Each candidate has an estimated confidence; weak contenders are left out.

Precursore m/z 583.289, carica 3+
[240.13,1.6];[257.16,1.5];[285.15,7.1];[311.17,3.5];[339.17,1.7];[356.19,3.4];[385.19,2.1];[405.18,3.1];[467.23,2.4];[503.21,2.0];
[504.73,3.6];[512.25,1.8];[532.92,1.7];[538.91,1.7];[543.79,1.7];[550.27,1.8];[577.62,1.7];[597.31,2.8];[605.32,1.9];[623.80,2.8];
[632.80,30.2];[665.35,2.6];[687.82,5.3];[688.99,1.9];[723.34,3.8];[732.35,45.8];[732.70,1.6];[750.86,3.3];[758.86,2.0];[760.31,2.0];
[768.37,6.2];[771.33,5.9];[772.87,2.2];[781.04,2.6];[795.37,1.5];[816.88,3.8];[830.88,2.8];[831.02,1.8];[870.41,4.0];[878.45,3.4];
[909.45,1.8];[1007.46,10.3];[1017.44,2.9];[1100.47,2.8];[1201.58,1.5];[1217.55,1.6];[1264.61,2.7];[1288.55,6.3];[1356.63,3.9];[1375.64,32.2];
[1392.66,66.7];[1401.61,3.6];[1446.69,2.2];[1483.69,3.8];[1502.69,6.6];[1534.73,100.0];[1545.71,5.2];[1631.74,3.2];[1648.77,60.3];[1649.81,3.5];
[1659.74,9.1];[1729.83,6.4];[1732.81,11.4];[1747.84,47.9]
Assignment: VNAAQGTVHVC(pam)FSDTK, moderate, 70%
Neutral mass: 1746.845 Da
Ion assignments: {"a3": 257.16, "b3": 285.15, "b4-NH3": 339.17, "b4": 356.19, "int NAAQ": 385.19, "b5-NH3": 467.23, "y14³⁺": 512.25, "y15³⁺": 550.27, "parent-NH3³⁺": 577.62, "y11-H2O²⁺": 623.80, "y11²⁺": 632.80, "y12-H2O²⁺": 687.82, "y13-H2O²⁺": 723.34, "y13²⁺": 732.35, "b14²⁺": 750.86, "y14-H2O²⁺": 758.86, "y6": 771.33, "y7": 870.41, "b9": 878.45, "y8": 1007.46, "y11": 1264.61, "y12-NH3": 1375.64, "y12": 1392.66, "y13-NH3": 1446.69, "y14": 1534.73, "y15-NH3": 1631.74, "y15": 1648.77, "parent": 1747.84}

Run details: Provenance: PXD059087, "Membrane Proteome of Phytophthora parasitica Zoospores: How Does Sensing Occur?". organism=Phytophthora nicotianae. The sample: material: zoospore cell body membrane fraction; time: zoospore stage; medium: V8 liquid medium, then 2% water agar for 7 days, zoospores released in water; extract: membrane-enriched (Mem-PER), SDS-PAGE gel band in-gel tryptic digest. Digestion protease: trypsin. Mass spectrometer: timsTOF Pro.